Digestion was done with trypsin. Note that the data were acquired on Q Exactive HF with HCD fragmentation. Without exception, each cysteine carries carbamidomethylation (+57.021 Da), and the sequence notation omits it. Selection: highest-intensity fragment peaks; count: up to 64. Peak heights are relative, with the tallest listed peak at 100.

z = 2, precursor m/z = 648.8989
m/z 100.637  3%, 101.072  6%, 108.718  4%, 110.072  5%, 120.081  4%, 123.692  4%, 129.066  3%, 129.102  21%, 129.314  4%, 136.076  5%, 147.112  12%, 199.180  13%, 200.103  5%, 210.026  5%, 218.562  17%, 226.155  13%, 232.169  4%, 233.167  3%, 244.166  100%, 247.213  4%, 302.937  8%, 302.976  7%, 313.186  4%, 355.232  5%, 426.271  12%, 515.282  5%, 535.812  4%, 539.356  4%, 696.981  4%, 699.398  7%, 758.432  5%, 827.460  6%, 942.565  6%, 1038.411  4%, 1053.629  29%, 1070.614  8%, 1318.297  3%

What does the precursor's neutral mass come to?
In daltons, 1295.783, from (m/z − 1.00728) × 2.

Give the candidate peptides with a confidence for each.
IIQALKGTIDPK
How sure: near certain

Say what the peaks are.
101.072 imm(Q), 129.102 y_1-H2O, 147.112 y_1, 199.180 a_2, 200.103 int(QA), 226.155 y_2-H2O, 244.166 y_2, 313.186 int(IQA), 355.232 b_3, 426.271 b_4, 535.812 y_10++, 539.356 b_5, 758.432 y_7, 942.565 y_9, 1053.629 b_10, 1070.614 y_10

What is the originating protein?
Importin-8 (IPO8, O15397), residues 6 to 17.